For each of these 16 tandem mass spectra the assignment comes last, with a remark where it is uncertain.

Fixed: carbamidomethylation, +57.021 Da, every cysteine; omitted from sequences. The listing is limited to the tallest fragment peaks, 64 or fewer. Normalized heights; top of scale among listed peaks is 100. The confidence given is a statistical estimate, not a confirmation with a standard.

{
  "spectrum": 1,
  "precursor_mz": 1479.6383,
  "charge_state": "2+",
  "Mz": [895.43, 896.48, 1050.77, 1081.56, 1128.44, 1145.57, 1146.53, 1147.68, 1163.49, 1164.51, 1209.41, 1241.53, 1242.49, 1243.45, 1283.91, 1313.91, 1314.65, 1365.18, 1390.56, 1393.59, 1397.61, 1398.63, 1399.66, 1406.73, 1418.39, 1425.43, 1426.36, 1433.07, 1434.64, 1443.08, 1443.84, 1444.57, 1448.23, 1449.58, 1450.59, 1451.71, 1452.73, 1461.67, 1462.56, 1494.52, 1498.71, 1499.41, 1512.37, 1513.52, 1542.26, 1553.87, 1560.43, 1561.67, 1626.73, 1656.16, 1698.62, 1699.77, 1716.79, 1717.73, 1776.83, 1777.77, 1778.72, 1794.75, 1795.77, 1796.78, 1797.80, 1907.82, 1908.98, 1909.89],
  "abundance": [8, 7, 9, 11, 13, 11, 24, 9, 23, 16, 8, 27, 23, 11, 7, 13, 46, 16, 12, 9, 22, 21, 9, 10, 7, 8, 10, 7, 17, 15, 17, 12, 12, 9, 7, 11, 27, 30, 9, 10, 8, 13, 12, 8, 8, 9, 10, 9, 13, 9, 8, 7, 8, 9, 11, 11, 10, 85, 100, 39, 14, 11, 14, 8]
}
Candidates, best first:
1) NDTPLSDFCLPANDGVCWGNVFDDTK as its M+1 isotope 75%
2) NDTPLSDFCLPAN[Deamidated]DGVCWGNVFDDTK 15%
3) something else 10%
Deamidation and a 13C precursor both add about 1 Da.
Measured neutral mass: 2957.262 Da (M+1 peak)
Peak labels for the leading candidate: 1795.77 [y16 isotope] | 1794.75 [y16] | 1241.53 [y10] | 1146.53 [b10-NH3] | 1163.49 [b10] | 1397.61 [y12] | 1398.63 [y12 isotope] | 1164.51 [b10 isotope] | 1908.98 [y17 isotope] | 1626.73 [y14] | 1145.57 [b10-H2O] | 1907.82 [y17] | 1081.56 [y9] | 1717.73 [b16 isotope] | 1147.68 [b10-NH3 isotope] | 895.43 [y8] | 1716.79 [b16] | 1209.41 [y21++]

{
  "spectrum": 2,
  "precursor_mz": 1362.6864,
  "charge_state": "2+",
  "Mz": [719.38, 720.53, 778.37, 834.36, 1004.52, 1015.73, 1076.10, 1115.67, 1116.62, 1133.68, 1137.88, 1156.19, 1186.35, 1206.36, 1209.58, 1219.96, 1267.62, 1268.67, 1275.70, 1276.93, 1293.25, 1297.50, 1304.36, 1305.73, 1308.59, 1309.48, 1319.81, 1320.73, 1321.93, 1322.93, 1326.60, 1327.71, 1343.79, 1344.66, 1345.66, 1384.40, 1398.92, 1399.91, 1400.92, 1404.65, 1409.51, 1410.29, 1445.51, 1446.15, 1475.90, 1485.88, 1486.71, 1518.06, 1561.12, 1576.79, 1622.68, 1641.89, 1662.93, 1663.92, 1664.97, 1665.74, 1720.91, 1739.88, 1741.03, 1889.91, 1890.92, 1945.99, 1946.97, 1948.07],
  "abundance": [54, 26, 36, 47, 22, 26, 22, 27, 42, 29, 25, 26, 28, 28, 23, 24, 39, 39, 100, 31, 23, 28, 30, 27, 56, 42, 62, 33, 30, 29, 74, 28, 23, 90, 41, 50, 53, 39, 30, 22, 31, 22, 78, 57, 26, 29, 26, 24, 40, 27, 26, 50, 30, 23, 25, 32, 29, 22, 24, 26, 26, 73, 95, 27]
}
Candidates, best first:
1) VVDVFAM[Oxidation]PQSGTGVSVEAVDPVFQTK as its M+1 isotope 90%
Measured neutral mass: 2723.358 Da (M+1 peak)
Peak labels: 1946.97 [y19 isotope] | 1945.99 [y19] | 1319.81 [y12] | 719.38 [y6] | 834.36 [y7] | 778.37 [b7] | 1320.73 [y12 isotope] | 1133.68 [y10] | 1720.91 [y17] | 1576.79 [y15] | 1305.73 [b13] | 1475.90 [y14] | 1889.91 [b19] | 720.53 [y6 isotope] | 1890.92 [b19 isotope] | 1156.19 [y22++] | 1004.52 [y9] | 1404.65 [b14]

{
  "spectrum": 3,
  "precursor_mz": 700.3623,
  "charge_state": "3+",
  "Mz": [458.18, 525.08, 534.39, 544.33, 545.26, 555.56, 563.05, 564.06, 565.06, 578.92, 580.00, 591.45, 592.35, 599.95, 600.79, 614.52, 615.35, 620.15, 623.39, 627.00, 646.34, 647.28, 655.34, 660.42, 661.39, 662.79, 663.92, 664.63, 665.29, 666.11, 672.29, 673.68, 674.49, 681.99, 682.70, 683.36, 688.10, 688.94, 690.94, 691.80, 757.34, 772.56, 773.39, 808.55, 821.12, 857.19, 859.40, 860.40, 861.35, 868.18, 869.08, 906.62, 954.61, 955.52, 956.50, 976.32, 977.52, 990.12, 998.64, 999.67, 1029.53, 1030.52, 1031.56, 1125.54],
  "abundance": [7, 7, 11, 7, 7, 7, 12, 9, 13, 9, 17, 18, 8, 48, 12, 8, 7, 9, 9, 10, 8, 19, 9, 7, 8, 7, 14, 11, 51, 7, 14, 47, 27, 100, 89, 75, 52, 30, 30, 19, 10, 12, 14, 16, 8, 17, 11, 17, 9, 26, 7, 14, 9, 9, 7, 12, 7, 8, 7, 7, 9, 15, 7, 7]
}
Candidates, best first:
1) DAVVQAQQNLGLSDISFYK as its M+3 isotope 30%
2) DAVVQAQQN[Deamidated]LGLSDISFYK as its M+2 isotope 10%
3) PSRPSPSAAGSFPPSPASRSR as its M+3 isotope 5%
4) something else 55%
Measured neutral mass: 2098.065 Da (M+3 peak)
Peak labels for the leading candidate: 772.56 [y6] | 563.05 [b11++ or y10-H2O++] | 859.40 [y7] | 534.39 [b10++] | 757.34 [y13++] | 954.61 [b9 or y8-H2O] | 1029.53 [y9] | 544.33 [y4] | 662.79 [b13++] | 1125.54 [y10-NH3]

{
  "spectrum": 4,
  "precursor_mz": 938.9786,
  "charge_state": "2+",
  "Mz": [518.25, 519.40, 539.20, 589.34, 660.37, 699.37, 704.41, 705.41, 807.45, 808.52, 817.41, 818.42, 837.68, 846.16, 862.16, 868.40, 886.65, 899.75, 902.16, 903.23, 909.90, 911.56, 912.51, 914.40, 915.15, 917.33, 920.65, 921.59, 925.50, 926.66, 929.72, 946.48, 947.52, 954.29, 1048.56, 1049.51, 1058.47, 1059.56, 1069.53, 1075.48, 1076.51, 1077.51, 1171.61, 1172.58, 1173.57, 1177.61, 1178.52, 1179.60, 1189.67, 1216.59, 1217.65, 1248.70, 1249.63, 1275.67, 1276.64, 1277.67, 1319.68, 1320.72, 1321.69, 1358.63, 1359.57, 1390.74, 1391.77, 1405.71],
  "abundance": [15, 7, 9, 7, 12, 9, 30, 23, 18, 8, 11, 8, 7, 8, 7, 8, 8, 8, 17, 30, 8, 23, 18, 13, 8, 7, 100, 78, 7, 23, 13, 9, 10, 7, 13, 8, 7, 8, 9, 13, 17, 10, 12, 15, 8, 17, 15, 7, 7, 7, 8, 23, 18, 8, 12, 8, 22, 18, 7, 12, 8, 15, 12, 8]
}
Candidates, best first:
1) EAGDIAAAEQLFAAAAAASK as its M+1 isotope 99%
Measured neutral mass: 1875.943 Da (M+1 peak)
Peak labels: 920.65 [y10] | 1248.70 [y13] | 1319.68 [y14] | 1249.63 [y13 isotope] | 1320.72 [y14 isotope] | 807.45 [y9] | 1177.61 [y12] | 518.25 [y6] | 1178.52 [y12 isotope] | 1390.74 [y15] | 929.72 [precursor-H2O++] | 1048.56 [y11] | 660.37 [y8] | 1391.77 [y15 isotope] | 1358.63 [b14] | 699.37 [b8] | 1069.53 [b11] | 539.20 [b6-H2O] | 1359.57 [b14 isotope] | 1049.51 [y11 isotope] | 808.52 [y9 isotope] | 589.34 [y7] | 519.40 [y6 isotope] | 1216.59 [b12]

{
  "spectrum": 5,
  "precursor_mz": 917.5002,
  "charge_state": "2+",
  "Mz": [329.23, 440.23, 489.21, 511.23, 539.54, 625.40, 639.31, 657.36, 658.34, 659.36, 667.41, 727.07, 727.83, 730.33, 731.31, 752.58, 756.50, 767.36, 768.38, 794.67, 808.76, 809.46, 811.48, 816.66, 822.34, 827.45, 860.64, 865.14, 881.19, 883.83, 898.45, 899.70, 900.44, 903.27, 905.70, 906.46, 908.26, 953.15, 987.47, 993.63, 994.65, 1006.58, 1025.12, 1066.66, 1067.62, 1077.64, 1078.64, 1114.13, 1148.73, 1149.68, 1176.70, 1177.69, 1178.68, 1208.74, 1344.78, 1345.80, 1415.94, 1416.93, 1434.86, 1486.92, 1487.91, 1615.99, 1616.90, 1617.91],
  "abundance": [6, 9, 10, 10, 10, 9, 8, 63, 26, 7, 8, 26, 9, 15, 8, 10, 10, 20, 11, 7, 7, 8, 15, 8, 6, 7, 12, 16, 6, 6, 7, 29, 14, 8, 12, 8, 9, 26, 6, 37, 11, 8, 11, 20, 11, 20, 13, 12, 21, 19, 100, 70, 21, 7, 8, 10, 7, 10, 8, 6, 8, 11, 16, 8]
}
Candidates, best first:
1) IREPEAAPAAAVPAAAEAK as its M+1 isotope 99%
Measured neutral mass: 1832.986 Da (M+1 peak)
Peak labels: 1176.70 [b12] | 1177.69 [b12 isotope] | 657.36 [y7] | 658.34 [y7 isotope] | 1148.73 [a12] | 1077.64 [b11] | 767.36 [b7] | 1066.66 [y12] | 1078.64 [b11 isotope] | 860.64 [y18++] | 1615.99 [b17] | 768.38 [b7 isotope] | 1067.62 [y12 isotope] | 489.21 [y5] | 539.54 [b11++] | 756.50 [y8] | 908.26 [precursor-H2O++] | 625.40 [b5] | 1434.86 [y16] | 809.46 [y9-H2O] | 639.31 [y7-H2O] | 1006.58 [b10] | 1344.78 [b14] | 898.45 [y10] | 1208.74 [y14] | 827.45 [y9] | 1415.94 [b15] | 329.23 [y3-H2O] | 1486.92 [b16]

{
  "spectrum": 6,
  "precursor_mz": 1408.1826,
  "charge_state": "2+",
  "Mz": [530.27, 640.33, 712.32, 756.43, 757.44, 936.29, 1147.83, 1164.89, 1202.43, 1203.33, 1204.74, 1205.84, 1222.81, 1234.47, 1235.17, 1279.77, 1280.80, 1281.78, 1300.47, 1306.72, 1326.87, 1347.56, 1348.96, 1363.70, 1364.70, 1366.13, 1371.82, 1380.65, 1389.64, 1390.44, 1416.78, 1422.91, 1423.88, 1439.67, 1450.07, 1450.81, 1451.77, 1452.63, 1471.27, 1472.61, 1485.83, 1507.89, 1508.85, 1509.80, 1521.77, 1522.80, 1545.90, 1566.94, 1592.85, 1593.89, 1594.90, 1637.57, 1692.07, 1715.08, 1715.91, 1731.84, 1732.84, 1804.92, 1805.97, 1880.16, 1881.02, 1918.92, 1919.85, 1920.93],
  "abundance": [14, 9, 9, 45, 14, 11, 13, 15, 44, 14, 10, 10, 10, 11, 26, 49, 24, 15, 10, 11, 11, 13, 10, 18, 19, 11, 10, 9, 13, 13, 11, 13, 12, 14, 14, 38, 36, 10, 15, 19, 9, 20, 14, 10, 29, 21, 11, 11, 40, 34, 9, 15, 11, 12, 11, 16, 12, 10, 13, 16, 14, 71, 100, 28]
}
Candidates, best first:
1) QGIIPDGTIDLVAASGYQCVPEPEER as its M+1 isotope 90%
Measured neutral mass: 2814.351 Da (M+1 peak)
Peak labels: 1919.85 [y17] | 756.43 [y6] | 1202.43 [y22++] | 1592.85 [y14] | 1450.81 [y12] | 1593.89 [y14 isotope] | 1521.77 [y13] | 1920.93 [y17 isotope] | 1522.80 [y13 isotope] | 1364.70 [b14] | 1363.70 [y11] | 530.27 [y4] | 757.44 [y6 isotope] | 1306.72 [y10] | 1692.07 [y15] | 1222.81 [b12] | 1205.84 [b12-NH3] | 1204.74 [b12-H2O] | 1804.92 [y16]

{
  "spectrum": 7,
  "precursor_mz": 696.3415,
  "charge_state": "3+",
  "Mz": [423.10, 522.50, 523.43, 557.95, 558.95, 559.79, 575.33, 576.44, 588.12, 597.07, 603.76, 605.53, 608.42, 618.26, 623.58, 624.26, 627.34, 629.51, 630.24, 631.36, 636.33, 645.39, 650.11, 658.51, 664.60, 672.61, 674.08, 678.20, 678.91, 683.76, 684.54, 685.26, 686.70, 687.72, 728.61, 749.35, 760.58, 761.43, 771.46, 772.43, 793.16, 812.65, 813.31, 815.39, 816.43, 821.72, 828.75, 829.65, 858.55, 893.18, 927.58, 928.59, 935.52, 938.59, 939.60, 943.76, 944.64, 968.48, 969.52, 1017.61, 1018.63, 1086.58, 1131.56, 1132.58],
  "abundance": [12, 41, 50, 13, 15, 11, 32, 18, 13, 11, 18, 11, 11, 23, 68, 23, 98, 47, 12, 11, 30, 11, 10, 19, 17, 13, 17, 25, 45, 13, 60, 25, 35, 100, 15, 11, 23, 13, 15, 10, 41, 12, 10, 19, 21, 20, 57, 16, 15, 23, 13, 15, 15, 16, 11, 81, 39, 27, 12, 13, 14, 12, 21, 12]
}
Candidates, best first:
1) AETEAEQKINNSYQGLYK as its M+1 isotope 99%
Measured neutral mass: 2086.003 Da (M+1 peak)
Peak labels: 943.76 [y16++] | 828.75 [y14++] | 629.51 [y16+++] | 793.16 [y13++] | 893.18 [y15++] | 658.51 [b12++] | 664.60 [y11++] | 728.61 [y12++] | 771.46 [y6] | 858.55 [y7] | 557.95 [b10++] | 1086.58 [y9] | 423.10 [y3] | 608.42 [y5]

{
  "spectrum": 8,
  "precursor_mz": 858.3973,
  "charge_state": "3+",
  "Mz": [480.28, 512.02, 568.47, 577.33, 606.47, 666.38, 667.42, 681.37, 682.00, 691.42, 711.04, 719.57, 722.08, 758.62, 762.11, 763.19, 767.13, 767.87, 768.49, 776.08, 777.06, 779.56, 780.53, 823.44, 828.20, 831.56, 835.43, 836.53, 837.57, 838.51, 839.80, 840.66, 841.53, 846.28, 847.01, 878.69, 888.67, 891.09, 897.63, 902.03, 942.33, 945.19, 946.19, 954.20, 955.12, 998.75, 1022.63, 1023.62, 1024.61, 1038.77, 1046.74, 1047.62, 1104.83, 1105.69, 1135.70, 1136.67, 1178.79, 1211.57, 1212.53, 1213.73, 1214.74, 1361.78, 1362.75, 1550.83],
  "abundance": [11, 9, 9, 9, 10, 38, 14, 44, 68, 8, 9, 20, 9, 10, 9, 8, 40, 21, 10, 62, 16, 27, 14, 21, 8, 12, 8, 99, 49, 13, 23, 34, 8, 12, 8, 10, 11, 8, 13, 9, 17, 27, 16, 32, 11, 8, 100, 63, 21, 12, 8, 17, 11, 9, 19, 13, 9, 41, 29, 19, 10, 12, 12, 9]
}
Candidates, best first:
1) GKYDLNTGCSDPEIWGLWDFAK as its M+1 isotope 95%
Measured neutral mass: 2572.170 Da (M+1 peak)
Peak labels: 1022.63 [y8] | 836.53 [y7] | 1023.62 [y8 isotope] | 776.08 [b14++] | 837.57 [y7 isotope] | 681.37 [y11++] | 1211.57 [b11] | 767.13 [b14-H2O++] | 666.38 [y5] | 954.20 [b17++] | 1212.53 [b11 isotope] | 945.19 [b17-H2O++] | 779.56 [y6] | 719.57 [b13++] | 1135.70 [y9] | 780.53 [y6 isotope] | 667.42 [y5 isotope] | 1136.67 [y9 isotope] | 897.63 [b16++] | 831.56 [b8-H2O] | 1362.75 [y11 isotope] | 1361.78 [y11] | 480.28 [y4] | 888.67 [b16-H2O++] | 1104.83 [b19++] | 606.47 [b11++] | 512.02 [y8++] | 1550.83 [b14] | 577.33 [b5] | 568.47 [y9++] | 891.09 [y15++] | 998.75 [y17++] | 691.42 [b6]

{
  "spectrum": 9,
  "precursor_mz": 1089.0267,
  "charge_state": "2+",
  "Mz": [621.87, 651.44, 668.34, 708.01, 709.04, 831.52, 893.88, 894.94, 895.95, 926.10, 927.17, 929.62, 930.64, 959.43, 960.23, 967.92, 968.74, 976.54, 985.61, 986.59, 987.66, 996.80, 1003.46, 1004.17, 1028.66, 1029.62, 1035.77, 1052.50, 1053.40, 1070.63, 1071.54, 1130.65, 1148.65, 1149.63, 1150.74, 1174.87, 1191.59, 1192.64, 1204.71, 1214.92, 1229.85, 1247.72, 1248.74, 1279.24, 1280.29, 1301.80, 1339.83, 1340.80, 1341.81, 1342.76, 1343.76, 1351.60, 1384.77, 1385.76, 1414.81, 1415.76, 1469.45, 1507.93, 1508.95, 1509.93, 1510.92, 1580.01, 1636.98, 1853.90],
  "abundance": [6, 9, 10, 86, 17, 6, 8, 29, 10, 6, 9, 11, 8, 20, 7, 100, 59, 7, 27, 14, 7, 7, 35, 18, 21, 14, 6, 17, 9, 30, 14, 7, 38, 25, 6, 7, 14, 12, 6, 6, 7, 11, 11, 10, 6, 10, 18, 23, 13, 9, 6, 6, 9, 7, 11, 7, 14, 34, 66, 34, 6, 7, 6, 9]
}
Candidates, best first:
1) LAAFMEEHVYPAEEALEAR as its M+1 isotope 65%
2) something else 35%
Measured neutral mass: 2176.039 Da (M+1 peak)
Peak labels: 1148.65 [y10] | 985.61 [y9] | 1149.63 [y10 isotope] | 1028.66 [b9] | 1191.59 [b10] | 986.59 [y9 isotope] | 1029.62 [b9 isotope] | 1192.64 [b10 isotope] | 1247.72 [y11] | 1248.74 [y11 isotope] | 929.62 [b8] | 1384.77 [y12] | 1130.65 [y10-H2O] | 1229.85 [y11-H2O] | 1385.76 [y12 isotope] | 996.80 [y17++]

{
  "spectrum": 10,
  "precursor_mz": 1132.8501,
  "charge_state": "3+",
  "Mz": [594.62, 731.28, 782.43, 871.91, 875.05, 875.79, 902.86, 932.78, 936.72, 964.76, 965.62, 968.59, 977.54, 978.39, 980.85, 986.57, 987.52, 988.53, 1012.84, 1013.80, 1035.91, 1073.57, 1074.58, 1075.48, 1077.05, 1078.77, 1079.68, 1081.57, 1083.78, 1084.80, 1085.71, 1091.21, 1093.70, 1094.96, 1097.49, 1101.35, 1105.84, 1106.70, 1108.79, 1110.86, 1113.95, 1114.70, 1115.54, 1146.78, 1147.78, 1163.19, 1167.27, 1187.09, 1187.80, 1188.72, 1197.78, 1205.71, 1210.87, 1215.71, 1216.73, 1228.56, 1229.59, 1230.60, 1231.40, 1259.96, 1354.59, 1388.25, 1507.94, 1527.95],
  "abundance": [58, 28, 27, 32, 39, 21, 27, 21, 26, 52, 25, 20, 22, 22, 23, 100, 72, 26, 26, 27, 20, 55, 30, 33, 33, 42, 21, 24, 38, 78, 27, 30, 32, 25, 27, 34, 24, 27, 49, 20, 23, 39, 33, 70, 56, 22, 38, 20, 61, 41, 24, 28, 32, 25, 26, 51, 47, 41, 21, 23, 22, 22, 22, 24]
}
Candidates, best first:
1) DETTPAQGDNAQPAQLEEGEVAASPSAPSVDDAK as its M+1 isotope 55%
2) something else 45%
Measured neutral mass: 3395.528 Da (M+1 peak)
Peak labels: 986.57 [y10] | 1084.80 [y22++] | 987.52 [y10 isotope] | 1073.57 [y11] | 1228.56 [b12] | 1229.59 [b12 isotope] | 875.05 [b17-H2O++] | 1091.21 [b21++] | 1074.58 [y11 isotope] | 1205.71 [b24++] | 731.28 [y7] | 782.43 [b8-H2O] | 936.72 [y19++] | 1215.71 [y13] | 1035.91 [y21++]

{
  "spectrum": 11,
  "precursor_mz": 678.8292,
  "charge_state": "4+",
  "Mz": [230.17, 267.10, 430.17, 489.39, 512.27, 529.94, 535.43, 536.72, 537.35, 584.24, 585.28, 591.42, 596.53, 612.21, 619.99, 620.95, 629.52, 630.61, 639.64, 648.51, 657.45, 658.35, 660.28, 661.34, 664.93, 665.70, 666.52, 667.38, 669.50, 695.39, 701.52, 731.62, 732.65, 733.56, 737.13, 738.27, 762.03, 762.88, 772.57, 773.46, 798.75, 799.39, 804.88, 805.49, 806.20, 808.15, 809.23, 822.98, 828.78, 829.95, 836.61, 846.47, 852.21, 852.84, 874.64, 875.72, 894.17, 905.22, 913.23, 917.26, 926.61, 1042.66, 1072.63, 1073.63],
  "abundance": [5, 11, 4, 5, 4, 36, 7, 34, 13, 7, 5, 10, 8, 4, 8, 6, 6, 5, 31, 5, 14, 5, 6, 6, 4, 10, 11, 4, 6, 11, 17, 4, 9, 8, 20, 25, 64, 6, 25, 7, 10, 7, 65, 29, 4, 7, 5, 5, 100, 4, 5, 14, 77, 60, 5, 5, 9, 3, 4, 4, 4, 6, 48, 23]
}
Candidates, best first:
1) SAAAEAKPEAN[Deamidated]GAAAAAAATEAKPAEDEK 90%
Measured neutral mass: 2711.288 Da
Peak labels: 828.78 [y26+++] | 852.21 [y27+++] | 804.88 [y25+++] | 762.03 [y24+++] | 772.57 [y16++] | 738.27 [y23+++] | 737.13 [y15++] | 701.52 [y14++] | 695.39 [y22+++] | 665.70 [y13++] | 591.42 [y5] | 894.17 [y19++] | 619.99 [y20+++] | 808.15 [y17++] | 629.52 [b7] | 1042.66 [y22++] | 836.61 [y18++] | 230.17 [b3] | 430.17 [b5] | 926.61 [b10]

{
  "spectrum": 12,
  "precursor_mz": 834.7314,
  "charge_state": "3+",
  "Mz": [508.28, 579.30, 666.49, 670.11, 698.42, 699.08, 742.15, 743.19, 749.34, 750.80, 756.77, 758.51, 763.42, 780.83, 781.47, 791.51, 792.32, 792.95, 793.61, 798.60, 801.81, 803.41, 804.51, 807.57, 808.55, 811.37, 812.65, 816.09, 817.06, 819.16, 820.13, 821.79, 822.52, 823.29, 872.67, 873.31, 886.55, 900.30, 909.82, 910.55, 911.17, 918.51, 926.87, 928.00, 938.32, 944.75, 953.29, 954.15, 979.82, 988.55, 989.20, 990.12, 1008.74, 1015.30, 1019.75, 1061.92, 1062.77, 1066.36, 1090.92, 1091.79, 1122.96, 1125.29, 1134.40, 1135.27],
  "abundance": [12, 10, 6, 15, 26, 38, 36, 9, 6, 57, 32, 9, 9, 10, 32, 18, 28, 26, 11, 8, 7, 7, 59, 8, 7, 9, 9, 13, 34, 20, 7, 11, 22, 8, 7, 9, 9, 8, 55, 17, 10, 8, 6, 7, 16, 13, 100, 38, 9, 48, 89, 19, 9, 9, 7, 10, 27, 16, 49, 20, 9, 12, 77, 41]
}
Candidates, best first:
1) SFSGFASYATSGPELLHDSLAMGR as its M+1 isotope 99%
Measured neutral mass: 2501.172 Da (M+1 peak)
Peak labels: 953.29 [y18++] | 1134.40 [y22++] | 909.82 [y17++] | 1090.92 [y21++] | 988.55 [y19++] | 742.15 [y14++] | 756.77 [y22+++] | 792.32 [y15++] | 698.42 [y13++] | 670.11 [y12++] | 508.28 [b5-H2O] | 579.30 [b6-H2O] | 1061.92 [y20++] | 886.55 [y8] | 900.30 [b9-H2O or y17-H2O++] | 918.51 [b9] | 749.34 [y7]

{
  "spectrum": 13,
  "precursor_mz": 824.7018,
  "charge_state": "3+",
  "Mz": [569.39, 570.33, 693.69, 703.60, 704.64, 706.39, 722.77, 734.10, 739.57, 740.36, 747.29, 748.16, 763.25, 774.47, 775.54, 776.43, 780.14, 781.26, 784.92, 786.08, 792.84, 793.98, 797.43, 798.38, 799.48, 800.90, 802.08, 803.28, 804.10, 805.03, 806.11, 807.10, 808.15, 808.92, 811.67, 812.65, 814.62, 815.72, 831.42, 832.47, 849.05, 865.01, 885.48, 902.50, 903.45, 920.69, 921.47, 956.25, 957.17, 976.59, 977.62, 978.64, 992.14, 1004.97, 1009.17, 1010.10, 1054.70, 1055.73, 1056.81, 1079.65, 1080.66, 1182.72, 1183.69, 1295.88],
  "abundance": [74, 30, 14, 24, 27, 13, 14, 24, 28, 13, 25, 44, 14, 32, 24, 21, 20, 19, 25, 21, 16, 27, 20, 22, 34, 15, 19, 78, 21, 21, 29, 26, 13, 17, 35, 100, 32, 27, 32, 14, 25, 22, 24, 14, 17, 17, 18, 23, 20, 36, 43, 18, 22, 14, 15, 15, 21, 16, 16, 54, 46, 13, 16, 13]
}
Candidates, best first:
1) GGTGSEAAAEQGHAADGTAGPDVSGGSR as its M+2 isotope 35%
2) something else 65%
Measured neutral mass: 2471.084 Da (M+2 peak)
Peak labels: 774.47 [y8] | 831.42 [y9 or b10] | 784.92 [b18++] | 849.05 [b20++] | 956.25 [y21++] | 920.69 [y20++] | 902.50 [y10]

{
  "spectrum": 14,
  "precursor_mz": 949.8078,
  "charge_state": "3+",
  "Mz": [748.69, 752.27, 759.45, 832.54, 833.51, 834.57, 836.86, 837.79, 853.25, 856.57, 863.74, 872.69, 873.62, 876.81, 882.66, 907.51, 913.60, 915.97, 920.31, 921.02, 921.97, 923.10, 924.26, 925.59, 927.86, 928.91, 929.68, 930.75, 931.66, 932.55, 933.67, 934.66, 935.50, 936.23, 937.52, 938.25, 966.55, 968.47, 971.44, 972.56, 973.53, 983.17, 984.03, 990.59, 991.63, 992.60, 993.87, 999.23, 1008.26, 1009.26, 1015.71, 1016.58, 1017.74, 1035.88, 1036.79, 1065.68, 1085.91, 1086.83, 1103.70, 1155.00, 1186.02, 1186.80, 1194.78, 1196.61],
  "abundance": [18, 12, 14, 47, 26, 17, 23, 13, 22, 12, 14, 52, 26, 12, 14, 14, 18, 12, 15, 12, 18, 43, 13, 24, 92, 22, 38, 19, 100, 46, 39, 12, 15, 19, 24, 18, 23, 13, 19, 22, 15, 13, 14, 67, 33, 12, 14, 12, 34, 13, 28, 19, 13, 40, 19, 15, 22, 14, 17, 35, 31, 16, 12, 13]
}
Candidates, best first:
1) SNAWSNVEAGSWALQAALGTPTTSAVTR as its M+1 isotope 85%
2) something else 15%
Measured neutral mass: 2846.402 Da (M+1 peak)
Peak labels: 990.59 [y10] | 872.69 [y17++ or b17++] | 832.54 [y8] | 1008.26 [b20++] | 991.63 [y10 isotope] | 833.51 [y8 isotope] | 1103.70 [y11] | 759.45 [b7] | 1194.78 [y24++]

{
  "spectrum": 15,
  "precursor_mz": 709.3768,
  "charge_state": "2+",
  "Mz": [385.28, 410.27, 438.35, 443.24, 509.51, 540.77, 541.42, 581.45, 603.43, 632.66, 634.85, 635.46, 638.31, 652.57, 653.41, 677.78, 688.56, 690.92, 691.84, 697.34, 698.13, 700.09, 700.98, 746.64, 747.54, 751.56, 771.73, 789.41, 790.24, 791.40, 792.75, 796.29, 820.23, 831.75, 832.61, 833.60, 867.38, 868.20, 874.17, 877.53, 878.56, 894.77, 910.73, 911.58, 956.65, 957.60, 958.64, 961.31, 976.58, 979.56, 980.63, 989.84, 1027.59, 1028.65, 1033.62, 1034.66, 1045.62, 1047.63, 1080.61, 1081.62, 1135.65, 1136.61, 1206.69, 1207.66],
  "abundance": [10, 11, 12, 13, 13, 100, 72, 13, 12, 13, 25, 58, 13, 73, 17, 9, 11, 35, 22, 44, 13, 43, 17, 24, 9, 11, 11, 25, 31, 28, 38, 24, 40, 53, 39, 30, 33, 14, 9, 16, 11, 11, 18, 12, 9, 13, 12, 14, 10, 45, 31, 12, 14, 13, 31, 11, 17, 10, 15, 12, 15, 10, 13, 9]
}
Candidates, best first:
1) LPAGVSTAELAMEK as its M+1 isotope 50%
2) something else 50%
Measured neutral mass: 1416.739 Da (M+1 peak)
Peak labels: 652.57 [y13++] | 979.56 [y9] | 697.34 [b8] | 700.09 [precursor-H2O++] | 980.63 [y9 isotope] | 1135.65 [y11] | 1206.69 [y12] | 438.35 [b5] | 410.27 [a5] | 1136.61 [y11 isotope] | 1207.66 [y12 isotope]

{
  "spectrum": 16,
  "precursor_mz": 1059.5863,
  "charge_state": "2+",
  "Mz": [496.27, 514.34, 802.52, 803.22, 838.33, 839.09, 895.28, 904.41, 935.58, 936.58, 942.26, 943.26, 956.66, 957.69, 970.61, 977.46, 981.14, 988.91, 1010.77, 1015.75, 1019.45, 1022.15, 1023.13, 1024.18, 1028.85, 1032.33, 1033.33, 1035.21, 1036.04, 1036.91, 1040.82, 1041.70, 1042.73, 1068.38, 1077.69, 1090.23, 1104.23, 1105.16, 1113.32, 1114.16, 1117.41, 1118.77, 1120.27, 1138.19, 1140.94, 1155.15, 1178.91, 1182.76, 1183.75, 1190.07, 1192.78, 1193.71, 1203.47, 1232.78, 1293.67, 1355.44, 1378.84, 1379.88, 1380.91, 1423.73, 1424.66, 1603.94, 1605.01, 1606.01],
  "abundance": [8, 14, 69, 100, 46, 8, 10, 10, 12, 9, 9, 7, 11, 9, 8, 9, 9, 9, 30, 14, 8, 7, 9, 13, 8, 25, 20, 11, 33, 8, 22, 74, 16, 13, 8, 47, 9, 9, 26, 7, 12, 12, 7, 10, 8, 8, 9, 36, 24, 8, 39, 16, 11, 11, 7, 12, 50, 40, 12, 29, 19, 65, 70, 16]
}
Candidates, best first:
1) DTLLAPQPVPDEVAALAAVAR as its M+1 isotope 55%
2) something else 45%
Measured neutral mass: 2117.158 Da (M+1 peak)
Peak labels: 1605.01 [y16 isotope] | 802.52 [y16++] | 1603.94 [y16] | 1378.84 [y14] | 838.33 [y17++] | 1379.88 [y14 isotope] | 1182.76 [y12] | 1183.75 [y12 isotope] | 514.34 [b5] | 935.58 [b9] | 942.26 [y19-H2O++] | 936.58 [b9 isotope] | 970.61 [y10] | 496.27 [b5-H2O]

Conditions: The biological source of the sample is Chlamydomonas reinhardtii. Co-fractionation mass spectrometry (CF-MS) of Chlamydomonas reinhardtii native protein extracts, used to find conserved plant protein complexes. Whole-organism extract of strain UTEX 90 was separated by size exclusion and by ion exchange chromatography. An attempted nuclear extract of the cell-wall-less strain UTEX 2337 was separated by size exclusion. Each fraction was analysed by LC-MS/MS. Proteolysis: trypsin. Fragment m/z values are accurate only to about 0.5.